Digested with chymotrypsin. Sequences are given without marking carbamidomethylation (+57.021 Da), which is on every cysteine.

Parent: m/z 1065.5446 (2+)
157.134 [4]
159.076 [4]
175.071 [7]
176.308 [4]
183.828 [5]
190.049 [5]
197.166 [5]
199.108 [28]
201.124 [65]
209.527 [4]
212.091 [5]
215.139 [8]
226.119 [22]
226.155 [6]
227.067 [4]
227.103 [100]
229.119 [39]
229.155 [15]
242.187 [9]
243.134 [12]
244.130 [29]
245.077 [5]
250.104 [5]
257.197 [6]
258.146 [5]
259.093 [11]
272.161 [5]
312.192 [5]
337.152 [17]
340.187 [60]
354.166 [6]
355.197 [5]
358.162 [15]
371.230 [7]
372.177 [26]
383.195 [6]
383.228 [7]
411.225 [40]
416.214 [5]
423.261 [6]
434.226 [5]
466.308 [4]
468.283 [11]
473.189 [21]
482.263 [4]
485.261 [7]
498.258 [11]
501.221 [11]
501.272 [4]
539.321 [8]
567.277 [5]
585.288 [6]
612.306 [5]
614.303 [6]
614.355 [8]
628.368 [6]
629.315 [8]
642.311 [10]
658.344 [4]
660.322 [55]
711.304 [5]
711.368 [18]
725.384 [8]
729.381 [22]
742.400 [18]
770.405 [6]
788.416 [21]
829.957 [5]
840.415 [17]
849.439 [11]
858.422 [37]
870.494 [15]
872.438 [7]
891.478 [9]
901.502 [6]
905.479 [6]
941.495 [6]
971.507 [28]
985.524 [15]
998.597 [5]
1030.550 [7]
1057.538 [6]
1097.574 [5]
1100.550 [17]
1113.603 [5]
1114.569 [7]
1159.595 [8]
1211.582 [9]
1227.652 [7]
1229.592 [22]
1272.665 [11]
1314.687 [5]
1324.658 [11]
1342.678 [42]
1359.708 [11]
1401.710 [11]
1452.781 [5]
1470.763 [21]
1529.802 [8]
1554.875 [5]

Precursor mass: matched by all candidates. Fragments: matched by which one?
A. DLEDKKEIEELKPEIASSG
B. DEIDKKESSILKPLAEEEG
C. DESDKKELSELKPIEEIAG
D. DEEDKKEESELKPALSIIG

A, peptide DLEDKKEIEELKPEIASSG. How many b and y ions does each candidate match? 21 for A, 11 for B, 1 for C and 1 for D.

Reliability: 0.99
Explained peaks:
| m/z | ion |
|---|---|
| 250.104 | y3 |
| 434.226 | y5 |
| 660.322 | y7 |
| 788.416 | y8 |
| 901.502 | y9 |
| 1030.550 | y10 |
| 1159.595 | y11 |
| 1272.665 | y12 |
| 1401.710 | y13 |
| 1529.802 | y14 |
| 229.119 | b2 |
| 358.162 | b3 |
| 473.189 | b4 |
| 729.381 | b6 |
| 858.422 | b7 |
| 971.507 | b8 |
| 1100.550 | b9 |
| 1229.592 | b10 |
| 1342.678 | b11 |
| 1470.763 | b12 |
| 905.479 | b15++ |
| 416.214 | y5-H2O |
| 642.311 | y7-H2O |
| 770.405 | y8-H2O |
| 711.368 | b6-H2O |
| 840.415 | b7-H2O |
| 1211.582 | b10-H2O |
| 1324.658 | b11-H2O |
| 201.124 | a2 |
| 1314.687 | a11 |
| 159.076 | int. AS |
| 175.071 | int. SS |
| 199.108 | int. PE-CO |
| 215.139 | int. LE-CO |
| 226.155 | int. KP |
| 227.067 | int. ED-H2O |
| 227.103 | int. PE |
| 242.187 | int. LK |
| 243.134 | int. LE |
| 244.130 | int. DK |
| 245.077 | int. ED |
| 257.197 | int. KK |
| 258.146 | int. KE |
| 259.093 | int. EE |
| 272.161 | int. IAS |
| 340.187 | int. PEI |
| 354.166 | int. EIE-H2O |
| 355.197 | int. KPE |
| 371.230 | int. KEI |
| 372.177 | int. EIE |
| 411.225 | int. PEIA |
| 468.283 | int. ELKP |
| 485.261 | int. IEEL |
| 498.258 | int. PEIAS |
| 501.221 | int. EIEE |
| 501.272 | int. EDKK |
| 585.288 | int. PEIASS |